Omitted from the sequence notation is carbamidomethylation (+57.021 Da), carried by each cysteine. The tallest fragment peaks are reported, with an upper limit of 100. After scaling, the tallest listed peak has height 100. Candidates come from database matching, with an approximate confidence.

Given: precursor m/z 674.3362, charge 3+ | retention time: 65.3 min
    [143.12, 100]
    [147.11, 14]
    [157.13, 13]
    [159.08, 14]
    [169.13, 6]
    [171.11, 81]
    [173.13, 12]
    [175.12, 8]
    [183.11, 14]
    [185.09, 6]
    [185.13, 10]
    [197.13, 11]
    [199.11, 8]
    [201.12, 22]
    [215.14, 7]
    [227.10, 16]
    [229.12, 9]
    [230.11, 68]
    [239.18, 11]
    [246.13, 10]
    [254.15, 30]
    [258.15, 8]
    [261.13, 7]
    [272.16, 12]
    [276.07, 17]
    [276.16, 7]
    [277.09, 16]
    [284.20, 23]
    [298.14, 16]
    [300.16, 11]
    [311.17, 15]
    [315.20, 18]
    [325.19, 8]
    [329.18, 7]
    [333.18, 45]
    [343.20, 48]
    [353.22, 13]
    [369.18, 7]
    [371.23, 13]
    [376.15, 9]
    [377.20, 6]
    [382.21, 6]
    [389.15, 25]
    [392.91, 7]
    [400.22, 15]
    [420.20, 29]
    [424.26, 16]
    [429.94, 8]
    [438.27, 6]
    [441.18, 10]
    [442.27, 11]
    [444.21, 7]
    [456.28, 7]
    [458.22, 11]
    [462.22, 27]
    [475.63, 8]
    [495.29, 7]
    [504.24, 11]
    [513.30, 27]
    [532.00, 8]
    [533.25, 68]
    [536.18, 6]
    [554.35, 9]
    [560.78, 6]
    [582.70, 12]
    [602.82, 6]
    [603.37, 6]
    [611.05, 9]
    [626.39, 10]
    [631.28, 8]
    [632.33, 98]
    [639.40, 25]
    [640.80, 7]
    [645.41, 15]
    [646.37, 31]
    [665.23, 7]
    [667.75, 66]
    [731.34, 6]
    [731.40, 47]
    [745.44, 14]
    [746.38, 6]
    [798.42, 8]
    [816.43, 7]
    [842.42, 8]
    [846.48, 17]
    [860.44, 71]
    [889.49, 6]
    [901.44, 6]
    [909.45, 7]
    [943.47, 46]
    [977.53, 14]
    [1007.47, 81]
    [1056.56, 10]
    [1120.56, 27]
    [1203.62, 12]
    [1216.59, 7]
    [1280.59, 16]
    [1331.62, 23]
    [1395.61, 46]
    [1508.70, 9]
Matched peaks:
  143.12 a2+
  632.33 y6+
  171.11 b2+
  1007.47 y9+
  860.44 y8+
  533.25 y5+
  230.11 internal SAA
  343.20 internal ISAA
  731.40 y7+
  1395.61 y12+
  943.47 y9-CH4SO+
  333.18 y3+
  254.15 internal ISA-H2O
  513.30 b6+
  1120.56 y10+
  462.22 y4+
  389.15 internal IDC
  284.20 b3+
  1331.62 y12-CH4SO+
  201.12 internal IS
  276.07 internal DC
  277.09 internal M(ox)E
  1280.59 y11+
  424.26 b5-H2O+
  159.08 internal SA
  147.11 y1+
  183.11 internal IS-H2O
  157.13 internal AI-CO
  353.22 b4-H2O+
  371.23 b4+
  272.16 internal ISA
  173.13 internal IS-CO
  300.16 internal AID
  442.27 b5+
  504.24 y9++
  1056.56 y10-CH4SO+
  185.13 internal AI
  626.39 b7+
  229.12 internal ID
  376.15 internal M(ox)EV
  1508.70 y13+
  258.15 y2-H2O+
  842.42 y8-H2O+
  444.21 y4-H2O+
  640.80 y11++
  276.16 y2+
  1216.59 y11-CH4SO+
  261.13 internal IM(ox)
  495.29 b6-H2O+
  901.44 b9+
  560.78 y10++
  536.18 internal DCIM(ox)
Match: AVISAAIDCIM(ox)EVVAEGEK
Certainty: very strong, 99%
Modifications: oxidation on M11 | Monoisotopic mass: 2019.9857 Da | Mass error: +0.5 ppm | Cleavages seen: 17 of 18 | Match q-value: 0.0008 | Species: Synechocystis sp. | Precursor neutral mass: 2019.987 Da | Residues whose order the peaks leave open: A1-V2

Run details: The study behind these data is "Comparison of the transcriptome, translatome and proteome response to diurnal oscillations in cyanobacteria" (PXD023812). Organism(s): Synechocystis sp. PCC 6803 substr. GT-I. Conditions of this sample: strain: PCC 6803 substrain GT-I; material: cells; medium: BG-11; setting: turbidostat photobioreactor, artificial day-night light regime, 7% CO2. The protein sample was treated with trypsin for digestion. The instrument in this experiment was Q Exactive HF; ions were fragmented by HCD.